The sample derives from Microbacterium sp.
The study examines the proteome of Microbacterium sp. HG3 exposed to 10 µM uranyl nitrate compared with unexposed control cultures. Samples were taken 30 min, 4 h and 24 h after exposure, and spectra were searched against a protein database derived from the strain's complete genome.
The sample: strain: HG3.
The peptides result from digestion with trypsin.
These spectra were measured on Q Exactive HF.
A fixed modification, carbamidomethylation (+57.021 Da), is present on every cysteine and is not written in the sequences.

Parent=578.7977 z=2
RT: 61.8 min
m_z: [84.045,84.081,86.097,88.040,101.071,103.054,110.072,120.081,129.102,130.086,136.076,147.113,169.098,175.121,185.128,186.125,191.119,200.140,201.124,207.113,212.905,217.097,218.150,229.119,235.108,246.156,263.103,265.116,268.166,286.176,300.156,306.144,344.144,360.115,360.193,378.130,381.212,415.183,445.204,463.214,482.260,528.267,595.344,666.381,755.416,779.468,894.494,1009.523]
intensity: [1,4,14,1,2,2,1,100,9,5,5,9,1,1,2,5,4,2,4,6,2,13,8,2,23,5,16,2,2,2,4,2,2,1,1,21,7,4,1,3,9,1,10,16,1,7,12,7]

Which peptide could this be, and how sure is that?
FDDLALTYAK [0.99]

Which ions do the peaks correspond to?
[(84.081, "K-NH3 immonium"), (86.097, "L/I immonium"), (88.040, "D immonium"), (120.081, "F immonium"), (129.102, "y1-H2O"), (130.086, "y1-NH3"), (136.076, "Y immonium"), (147.113, "y1"), (185.128, "internal LA"), (200.140, "y2-H2O"), (201.124, "y2-NH3"), (218.150, "y2"), (229.119, "internal DL"), (235.108, "a2"), (263.103, "b2"), (268.166, "internal ALT-H2O"), (286.176, "internal ALT"), (300.156, "internal DLA"), (344.144, "internal DDL"), (360.115, "b3-H2O"), (378.130, "b3"), (381.212, "y3"), (415.183, "internal DDLA"), (482.260, "y4"), (595.344, "y5"), (666.381, "y6"), (779.468, "y7"), (894.494, "y8"), (1009.523, "y9")]

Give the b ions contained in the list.
b2 and b3.